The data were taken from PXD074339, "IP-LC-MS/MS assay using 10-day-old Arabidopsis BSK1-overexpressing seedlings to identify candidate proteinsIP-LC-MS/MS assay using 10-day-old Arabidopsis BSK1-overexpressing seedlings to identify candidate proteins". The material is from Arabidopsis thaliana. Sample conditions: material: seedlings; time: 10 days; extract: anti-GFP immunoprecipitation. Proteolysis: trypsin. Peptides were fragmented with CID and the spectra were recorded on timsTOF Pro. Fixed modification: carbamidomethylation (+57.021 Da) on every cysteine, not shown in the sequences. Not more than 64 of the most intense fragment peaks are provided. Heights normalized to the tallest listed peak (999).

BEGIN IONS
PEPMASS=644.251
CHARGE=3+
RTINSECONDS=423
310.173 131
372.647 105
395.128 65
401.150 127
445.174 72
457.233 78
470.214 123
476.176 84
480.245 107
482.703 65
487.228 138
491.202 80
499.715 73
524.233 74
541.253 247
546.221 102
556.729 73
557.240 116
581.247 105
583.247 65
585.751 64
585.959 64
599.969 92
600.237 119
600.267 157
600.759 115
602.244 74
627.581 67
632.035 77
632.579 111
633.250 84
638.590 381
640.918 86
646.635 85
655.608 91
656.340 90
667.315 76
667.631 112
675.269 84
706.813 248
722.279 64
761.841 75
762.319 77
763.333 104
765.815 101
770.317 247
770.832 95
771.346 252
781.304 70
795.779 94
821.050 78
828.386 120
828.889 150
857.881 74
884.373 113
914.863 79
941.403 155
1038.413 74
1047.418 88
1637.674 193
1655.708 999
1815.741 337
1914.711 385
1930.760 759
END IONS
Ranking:
1) DCDQRGSGGGGNDNACYK, 99%
Formula: C72H111N27O32S2
Monoisotopic mass: 1929.7330 Da
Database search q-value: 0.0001
Measured neutral mass: 1929.731 Da
Stretches of unproven order: D13-N14, Y17-K18
Interpreted peaks: 1655.708 = y16, 1930.760 = precursor, 638.590 = precursor-17^3, 1815.741 = y17, 706.813 = y14^2, 541.253 = y4, 770.317 = y6, 1637.674 = y16-18, 941.403 = y8, 310.173 = y2, 401.150 = b7-18^2, 470.214 = y3, 600.237 = y12^2, 884.373 = y7, 770.832 = y15^2, 1047.418 = b11, 675.269 = b5, 491.202 = y9-17^2, 762.319 = y15-17^2, 761.841 = y15-18^2, 524.233 = y4-17, 1038.413 = y10-17, 499.715 = y9^2, 556.729 = y11^2, 722.279 = b15-18^2